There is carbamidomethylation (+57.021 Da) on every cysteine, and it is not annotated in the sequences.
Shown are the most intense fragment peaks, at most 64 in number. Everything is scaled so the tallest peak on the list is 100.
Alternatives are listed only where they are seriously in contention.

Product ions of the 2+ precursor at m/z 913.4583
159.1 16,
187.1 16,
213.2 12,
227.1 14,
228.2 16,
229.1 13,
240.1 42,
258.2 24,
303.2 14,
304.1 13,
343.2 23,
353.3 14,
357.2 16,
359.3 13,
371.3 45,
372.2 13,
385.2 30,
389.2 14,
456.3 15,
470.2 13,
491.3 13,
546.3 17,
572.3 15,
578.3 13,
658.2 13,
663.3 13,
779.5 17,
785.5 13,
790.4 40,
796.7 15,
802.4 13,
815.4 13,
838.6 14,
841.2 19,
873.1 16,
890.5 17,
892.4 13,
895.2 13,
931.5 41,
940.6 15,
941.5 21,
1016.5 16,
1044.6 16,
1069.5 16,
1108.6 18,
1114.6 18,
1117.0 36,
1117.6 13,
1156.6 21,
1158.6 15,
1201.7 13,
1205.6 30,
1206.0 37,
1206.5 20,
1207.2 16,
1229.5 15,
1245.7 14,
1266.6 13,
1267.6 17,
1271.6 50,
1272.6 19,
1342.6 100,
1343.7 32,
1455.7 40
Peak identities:
y3 +EIK	389.2
y8	940.6
y9 +E	1069.5
y10 +S	1156.6
y11 +D	1271.6
y12 +A	1342.6
y13 +I	1455.7
b2 +VS	187.1
b3 +A	258.2
b4 +L	371.3
b3-H2O	240.1
b4-H2O	353.3
a2	159.1
a4	343.2
a5	456.3
y11 iso1	1272.6
y12 iso1	1343.7
Proposed peptide: VSALIADSETDYATEIK
Probability correct: 0.99
Lower-ranked matches: -
Modified residues: none | Theoretical neutral mass: 1824.8993 Da | Mass error: +1.5 ppm | Bonds covered: 9 of 16 | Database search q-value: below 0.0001 | From protein: Multifunctional fusion protein (rpo1C, A9A460) | Protein positions: 1020-1036 | Taxon: Nitrosopumilus maritimus

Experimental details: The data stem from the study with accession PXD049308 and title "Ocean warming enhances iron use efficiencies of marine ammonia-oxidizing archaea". Species of origin: Nitrosopumilus maritimus SCM1. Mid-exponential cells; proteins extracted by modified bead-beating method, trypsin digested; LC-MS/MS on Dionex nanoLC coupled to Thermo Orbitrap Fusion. Experimental condition: strain: SCM1; material: whole cells; medium: trace metal clean medium with 1 mM ammonia. Digested with trypsin. Instrument = Orbitrap Fusion. Fragments were measured at unit resolution, so match them within 0.5 m/z.